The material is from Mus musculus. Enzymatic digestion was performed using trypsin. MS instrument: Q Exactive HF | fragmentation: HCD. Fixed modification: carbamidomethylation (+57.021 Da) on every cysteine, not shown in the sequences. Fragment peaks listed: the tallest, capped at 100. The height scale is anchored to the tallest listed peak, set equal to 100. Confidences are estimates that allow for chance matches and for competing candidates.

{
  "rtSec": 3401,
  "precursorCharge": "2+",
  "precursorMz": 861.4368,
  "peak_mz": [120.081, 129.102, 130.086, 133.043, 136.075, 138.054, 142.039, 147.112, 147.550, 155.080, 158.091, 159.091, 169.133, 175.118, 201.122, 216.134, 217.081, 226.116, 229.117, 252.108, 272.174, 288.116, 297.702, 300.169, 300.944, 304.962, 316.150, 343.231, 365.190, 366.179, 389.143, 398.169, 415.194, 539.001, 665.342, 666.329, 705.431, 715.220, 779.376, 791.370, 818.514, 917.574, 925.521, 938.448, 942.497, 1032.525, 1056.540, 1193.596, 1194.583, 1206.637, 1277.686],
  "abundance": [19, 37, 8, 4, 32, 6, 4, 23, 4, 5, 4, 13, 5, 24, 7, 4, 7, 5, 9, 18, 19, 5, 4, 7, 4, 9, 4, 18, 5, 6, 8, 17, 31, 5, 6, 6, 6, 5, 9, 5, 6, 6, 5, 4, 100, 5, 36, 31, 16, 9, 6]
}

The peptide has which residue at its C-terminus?
Lysine, K.

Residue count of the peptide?
15 amino acid residues.

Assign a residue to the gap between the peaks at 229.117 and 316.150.
Gap 87.033: serine (S), residue mass 87.032.

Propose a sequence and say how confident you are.
LDSEACEVLFSKPVK (confidence 99%)

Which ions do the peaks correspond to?
147.112 → y1 +K
343.231 → y3 +PV
705.431 → y6 +FSK
818.514 → y7 +L
917.574 → y8 +V
1206.637 → y10 +CE
1277.686 → y11 +A
229.117 → b2 +LD
316.150 → b3 +S
129.102 → y1-H2O
130.086 → y1-NH3
779.376 → b14-H2O^2+
201.122 → a2
288.116 → internal SEA
120.081 → F immonium
133.043 → C(cam) immonium

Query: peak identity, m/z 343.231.
The ion at m/z 343.231 is y3, corresponding to the last 3 residues (PVK), charge 1+.